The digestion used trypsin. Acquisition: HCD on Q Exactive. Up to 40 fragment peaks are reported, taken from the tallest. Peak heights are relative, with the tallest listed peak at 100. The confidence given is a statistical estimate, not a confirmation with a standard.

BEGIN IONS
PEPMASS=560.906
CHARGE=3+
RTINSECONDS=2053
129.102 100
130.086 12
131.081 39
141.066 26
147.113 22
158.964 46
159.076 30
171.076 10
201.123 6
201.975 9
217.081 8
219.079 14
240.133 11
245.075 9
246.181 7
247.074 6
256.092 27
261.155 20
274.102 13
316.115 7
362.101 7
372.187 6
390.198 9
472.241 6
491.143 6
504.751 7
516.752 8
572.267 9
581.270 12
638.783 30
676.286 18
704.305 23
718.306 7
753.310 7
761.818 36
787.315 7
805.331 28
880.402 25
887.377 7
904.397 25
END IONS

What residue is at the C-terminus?
The residue is lysine (K).

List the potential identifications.
GTDMDEKVENGDENK
Confidence: 99%

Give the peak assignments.
mz,ion
129.102,y(1)-H2O
130.086,y(1)-NH3
131.081,y(2)^2
141.066,b(2)-H2O
147.113,y(1)
159.076,b(2)
217.081,int(TD)
219.079,int(DM-CO)
245.075,int(DE)
247.074,int(DM)
256.092,b(3)-H2O
261.155,y(2)
274.102,b(3)
362.101,int(DMD)
372.187,y(3)-H2O
390.198,y(3)
472.241,int(DEKV)
491.143,int(DMDE)
516.752,y(9)^2
572.267,y(10)-H2O^2
581.270,y(10)^2
638.783,y(11)^2
676.286,y(6)
704.305,y(12)^2
753.310,y(13)-NH3^2
761.818,y(13)^2
787.315,y(7)-H2O
805.331,y(7)
887.377,y(8)-NH3
904.397,y(8)